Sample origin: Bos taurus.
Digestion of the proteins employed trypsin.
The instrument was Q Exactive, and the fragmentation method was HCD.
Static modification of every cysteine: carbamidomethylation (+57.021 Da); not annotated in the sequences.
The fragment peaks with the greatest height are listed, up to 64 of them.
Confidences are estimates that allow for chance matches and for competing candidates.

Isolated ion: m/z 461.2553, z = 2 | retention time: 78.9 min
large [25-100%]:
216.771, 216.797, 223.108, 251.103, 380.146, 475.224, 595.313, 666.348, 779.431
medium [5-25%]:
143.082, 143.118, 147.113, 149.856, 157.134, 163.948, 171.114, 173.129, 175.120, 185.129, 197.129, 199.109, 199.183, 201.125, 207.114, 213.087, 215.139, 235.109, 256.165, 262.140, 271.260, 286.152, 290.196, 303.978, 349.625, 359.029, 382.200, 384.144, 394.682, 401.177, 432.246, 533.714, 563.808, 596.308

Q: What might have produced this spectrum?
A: AAIADYLGK
Reliability: 98%

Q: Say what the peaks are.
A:
ion	m/z
y1	147.113
y5	595.313
y6	666.348
y7	779.431
b2	143.082
b3	256.165